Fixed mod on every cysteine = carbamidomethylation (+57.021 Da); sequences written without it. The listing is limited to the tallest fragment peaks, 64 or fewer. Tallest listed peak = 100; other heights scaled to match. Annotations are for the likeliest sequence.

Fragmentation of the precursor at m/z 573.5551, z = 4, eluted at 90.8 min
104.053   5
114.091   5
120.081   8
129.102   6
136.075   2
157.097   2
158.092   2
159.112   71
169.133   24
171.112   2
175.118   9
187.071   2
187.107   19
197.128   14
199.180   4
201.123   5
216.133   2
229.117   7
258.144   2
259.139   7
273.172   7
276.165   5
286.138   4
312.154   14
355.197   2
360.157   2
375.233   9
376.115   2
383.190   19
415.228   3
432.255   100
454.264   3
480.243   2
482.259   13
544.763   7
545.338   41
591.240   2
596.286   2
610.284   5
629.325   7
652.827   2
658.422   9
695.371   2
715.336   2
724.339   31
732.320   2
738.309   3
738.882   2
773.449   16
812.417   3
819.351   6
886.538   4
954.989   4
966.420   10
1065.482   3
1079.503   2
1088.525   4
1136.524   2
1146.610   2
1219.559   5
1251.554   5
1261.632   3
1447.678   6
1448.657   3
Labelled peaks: y(1) +R = 175.118, y(2) +T = 276.165, y(3) +V = 375.233, y(4) +G = 432.255, y(5) +I = 545.338, y(5)²⁺ = 273.172, y(6) +I = 658.422, y(7) +D = 773.449, y(8) +I = 886.538, y(10) +EM = 1146.610, y(11) +D = 1261.632, y(12)²⁺ +K = 695.371, y(13)²⁺ +S = 738.882, y(14)²⁺ +F = 812.417, y(17)²⁺ +DAV = 954.989, b(2) +SV = 187.107, y(1)-NH3 = 158.092, y(2)-NH3 = 259.139, y(4)-NH3 = 415.228, b(5)-H2O = 480.243, a(2) = 159.112, GV-CO internal = 129.102, GV internal = 157.097, VP-CO internal = 169.133, AV internal = 171.112, DA internal = 187.071, VP internal = 197.128, VT internal = 201.123, SK internal = 216.133, ID internal = 229.117, GVT internal = 258.144, VDA internal = 286.138, PVD internal = 312.154, MID internal = 360.157, DEM internal = 376.115, PVDA internal = 383.190, PVDAV internal = 482.259, PVDAVF internal = 629.325, M immonium = 104.053, F immonium = 120.081
Matches:
1. SVPVDAVFSKDEMIDIIGVTR (0.99)
PTMs: none
Calculated monoisotopic mass: 2290.1879 Da
Explained intensity: 80%
Bond coverage: 15 of 20
Protein match: Ribosomal protein L3 (AXG93_461s1200, A0A176VDP4)
Protein's organism: Marchantia polymorpha
Order not fixed by the main ion series: S1-V2, P3-V4, D5-V7, E12-M13

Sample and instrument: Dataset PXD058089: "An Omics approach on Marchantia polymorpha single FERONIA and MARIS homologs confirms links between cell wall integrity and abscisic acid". Organism of origin: Marchantia polymorpha. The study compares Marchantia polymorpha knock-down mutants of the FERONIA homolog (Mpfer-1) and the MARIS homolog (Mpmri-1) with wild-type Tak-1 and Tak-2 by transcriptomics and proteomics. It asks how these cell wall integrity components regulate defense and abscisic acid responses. Sample conditions: run type: fraction series; material: thallus with rhizoids; pooled conditions: Tak-1, Tak-2, Mpfer-1, Mpmri-1; extract: strong cation exchange fractionation; fraction: SCX fraction 7. enzyme=trypsin. Fragmentation by HCD; spectra measured on Q Exactive Plus.